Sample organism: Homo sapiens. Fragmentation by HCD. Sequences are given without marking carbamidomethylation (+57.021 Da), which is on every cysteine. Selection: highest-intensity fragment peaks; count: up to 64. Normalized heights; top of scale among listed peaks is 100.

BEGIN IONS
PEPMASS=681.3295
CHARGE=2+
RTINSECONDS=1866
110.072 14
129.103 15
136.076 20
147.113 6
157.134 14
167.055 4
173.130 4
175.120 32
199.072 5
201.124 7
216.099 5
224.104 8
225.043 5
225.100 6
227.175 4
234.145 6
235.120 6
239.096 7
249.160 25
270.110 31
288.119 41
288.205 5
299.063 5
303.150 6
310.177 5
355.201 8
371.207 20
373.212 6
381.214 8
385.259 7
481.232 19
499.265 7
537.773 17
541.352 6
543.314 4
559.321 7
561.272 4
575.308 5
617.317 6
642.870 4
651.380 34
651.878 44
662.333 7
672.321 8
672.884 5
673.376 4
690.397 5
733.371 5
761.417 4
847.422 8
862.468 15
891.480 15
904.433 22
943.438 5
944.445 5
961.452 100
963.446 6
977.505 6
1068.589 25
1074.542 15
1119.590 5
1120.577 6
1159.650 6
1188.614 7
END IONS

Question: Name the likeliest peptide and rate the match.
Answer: ESAIGGNAYQHSK, probability 0.99

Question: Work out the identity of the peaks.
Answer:
110.072 → immonium H
129.103 → y1-H2O
136.076 → immonium Y
147.113 → y1
199.072 → b2-H2O
225.100 → HS internal
234.145 → y2
270.110 → b3-H2O
288.119 → b3
371.207 → y3
481.232 → y9^2+
499.265 → y4
537.773 → y10^2+
662.333 → y5
672.321 → p-H2O^2+
733.371 → y6
847.422 → y7
904.433 → y8
943.438 → y9-H2O
944.445 → y9-H2O iso1
961.452 → y9
1074.542 → y10

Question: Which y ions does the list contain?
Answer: y1, y2, y3, y4, y5, y6, y7, y8, y9 and y10.

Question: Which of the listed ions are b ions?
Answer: b3.

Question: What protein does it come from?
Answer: Dynein light chain Tctex-type 1 (DYNLT1, P63172), residues 26 to 38.

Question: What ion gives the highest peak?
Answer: m/z 961.452 is due to y9, that is, the last 9 residues (GGNAYQHSK), charge 1+.